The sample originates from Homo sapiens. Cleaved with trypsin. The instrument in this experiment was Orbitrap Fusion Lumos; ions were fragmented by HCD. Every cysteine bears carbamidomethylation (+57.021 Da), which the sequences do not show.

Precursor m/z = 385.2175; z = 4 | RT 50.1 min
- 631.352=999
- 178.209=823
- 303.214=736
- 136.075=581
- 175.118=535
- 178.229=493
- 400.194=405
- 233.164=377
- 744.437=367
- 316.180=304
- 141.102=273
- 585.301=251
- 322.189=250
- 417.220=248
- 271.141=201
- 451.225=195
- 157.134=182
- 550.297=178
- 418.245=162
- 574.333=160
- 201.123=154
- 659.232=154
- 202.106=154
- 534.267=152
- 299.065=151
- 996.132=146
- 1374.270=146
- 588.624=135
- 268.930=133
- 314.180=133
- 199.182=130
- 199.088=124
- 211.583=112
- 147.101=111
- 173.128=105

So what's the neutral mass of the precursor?
The calculation (m/z − 1.00728) × 4 returns 1536.841 Da.

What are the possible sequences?
YK[+114.0429]QIFLGGVDKR
Certainty: almost certain

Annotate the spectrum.
136.075 is imm(Y), 175.118 is y1, 303.214 is y2, 316.180 is y6^2+, 418.245 is y3, 534.267 is b3, 574.333 is y5, 631.352 is y6, 744.437 is y7

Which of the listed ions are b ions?
b3.

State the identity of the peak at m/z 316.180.
The signal at m/z 316.180 corresponds to y6^2+, namely the last 6 residues (GGVDKR), charge 2+.

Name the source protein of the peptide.
ADP/ATP translocase 2 (SLC25A5, P05141), residues 95 to 106.